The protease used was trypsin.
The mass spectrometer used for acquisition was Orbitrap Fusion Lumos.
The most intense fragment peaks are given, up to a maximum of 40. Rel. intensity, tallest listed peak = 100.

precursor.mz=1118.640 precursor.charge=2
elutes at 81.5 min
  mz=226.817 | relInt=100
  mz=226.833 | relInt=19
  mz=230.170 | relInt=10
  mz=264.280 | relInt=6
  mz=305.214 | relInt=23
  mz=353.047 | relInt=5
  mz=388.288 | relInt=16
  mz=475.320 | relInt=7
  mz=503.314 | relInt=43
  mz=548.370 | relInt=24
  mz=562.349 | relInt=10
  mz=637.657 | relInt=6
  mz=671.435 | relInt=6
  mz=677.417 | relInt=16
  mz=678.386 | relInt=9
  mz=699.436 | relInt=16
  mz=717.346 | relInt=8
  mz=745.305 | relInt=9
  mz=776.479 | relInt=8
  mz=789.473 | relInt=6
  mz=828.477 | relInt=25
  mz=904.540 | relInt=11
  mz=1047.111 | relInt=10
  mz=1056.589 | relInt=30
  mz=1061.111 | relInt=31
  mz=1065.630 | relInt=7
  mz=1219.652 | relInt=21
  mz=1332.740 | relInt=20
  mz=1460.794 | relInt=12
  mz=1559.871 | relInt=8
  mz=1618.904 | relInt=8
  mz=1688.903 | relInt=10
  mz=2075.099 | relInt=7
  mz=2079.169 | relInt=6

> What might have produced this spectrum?
[TMTpro]-PTPVELDYIQVEK[TMTpro]P, 0.99

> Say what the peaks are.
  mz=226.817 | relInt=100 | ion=?
  mz=226.833 | relInt=19 | ion=?
  mz=230.170 | relInt=10 | ion=?
  mz=264.280 | relInt=6 | ion=?
  mz=305.214 | relInt=23 | ion=cleaved tag
  mz=353.047 | relInt=5 | ion=?
  mz=388.288 | relInt=16 | ion=?
  mz=475.320 | relInt=7 | ion=a2
  mz=503.314 | relInt=43 | ion=b2
  mz=548.370 | relInt=24 | ion=y2
  mz=562.349 | relInt=10 | ion=int. EK[TMTpro]
  mz=637.657 | relInt=6 | ion=?
  mz=671.435 | relInt=6 | ion=?
  mz=677.417 | relInt=16 | ion=y3
  mz=678.386 | relInt=9 | ion=?
  mz=699.436 | relInt=16 | ion=b4
  mz=717.346 | relInt=8 | ion=int. PVELDY
  mz=745.305 | relInt=9 | ion=?
  mz=776.479 | relInt=8 | ion=y4
  mz=789.473 | relInt=6 | ion=int. QVEK[TMTpro]
  mz=828.477 | relInt=25 | ion=b5
  mz=904.540 | relInt=11 | ion=y5
  mz=1047.111 | relInt=10 | ion=?
  mz=1056.589 | relInt=30 | ion=b7
  mz=1061.111 | relInt=31 | ion=b13 2+
  mz=1065.630 | relInt=7 | ion=?
  mz=1219.652 | relInt=21 | ion=b8
  mz=1332.740 | relInt=20 | ion=b9
  mz=1460.794 | relInt=12 | ion=b10
  mz=1559.871 | relInt=8 | ion=b11
  mz=1618.904 | relInt=8 | ion=y11-H2O
  mz=1688.903 | relInt=10 | ion=b12
  mz=2075.099 | relInt=7 | ion=?
  mz=2079.169 | relInt=6 | ion=?

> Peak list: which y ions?
y2, y3, y4 and y5.

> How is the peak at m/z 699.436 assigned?
The annotation at m/z 699.436 is b4, which stands for the first 4 residues (PTPV), charge 1+.

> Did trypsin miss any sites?
No, none.